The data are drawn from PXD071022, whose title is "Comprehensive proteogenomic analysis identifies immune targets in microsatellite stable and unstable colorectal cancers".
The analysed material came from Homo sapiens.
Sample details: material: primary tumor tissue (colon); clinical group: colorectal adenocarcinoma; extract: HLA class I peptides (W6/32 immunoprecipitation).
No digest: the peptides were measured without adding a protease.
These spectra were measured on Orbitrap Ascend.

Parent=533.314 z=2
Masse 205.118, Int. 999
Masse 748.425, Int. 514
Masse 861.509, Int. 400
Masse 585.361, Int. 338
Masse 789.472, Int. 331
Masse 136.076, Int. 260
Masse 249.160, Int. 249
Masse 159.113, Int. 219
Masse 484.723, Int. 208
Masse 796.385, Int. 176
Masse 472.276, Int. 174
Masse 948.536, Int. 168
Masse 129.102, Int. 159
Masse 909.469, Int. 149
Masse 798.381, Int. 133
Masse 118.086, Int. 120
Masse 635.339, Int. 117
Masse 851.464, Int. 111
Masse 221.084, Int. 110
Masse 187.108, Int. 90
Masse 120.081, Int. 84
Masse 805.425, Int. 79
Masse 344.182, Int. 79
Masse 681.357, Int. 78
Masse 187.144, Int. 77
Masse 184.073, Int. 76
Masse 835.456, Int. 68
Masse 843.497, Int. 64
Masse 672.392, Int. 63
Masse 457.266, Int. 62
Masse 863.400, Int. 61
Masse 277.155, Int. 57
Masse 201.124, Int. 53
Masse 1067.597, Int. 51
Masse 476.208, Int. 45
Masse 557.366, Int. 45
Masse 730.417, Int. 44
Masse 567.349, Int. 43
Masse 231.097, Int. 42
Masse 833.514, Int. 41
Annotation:
- y1 +V, 118.086
- y2 +S, 205.118
- y7, 789.472
- b2 +YI, 277.155
- b5 +KTE, 635.339
- b6 +L, 748.425
- b7 +I, 861.509
- b8 +S, 948.536
- y2-H2O, 187.108
- b6-H2O, 730.417
- b7-H2O, 843.497
- a2, 249.160
- a7, 833.514
- int(IS), 201.124
- int(TE), 231.097
- int(TEL), 344.182
- int(TELI), 457.266
- int(IKTE), 472.276
- imm. Y, 136.076
Top hit: YIKTELISV, almost certain, 98%
Modifications: none
Elemental formula: C50H84N10O15
Calculated monoisotopic mass: 1064.6118 Da
Matched intensity: 62%
Backbone bonds with an ion: 5 of 8
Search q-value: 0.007
Protein: Signal transducer and activator of transcription 1-alpha/beta (STAT1, P42224)
Organism: Homo sapiens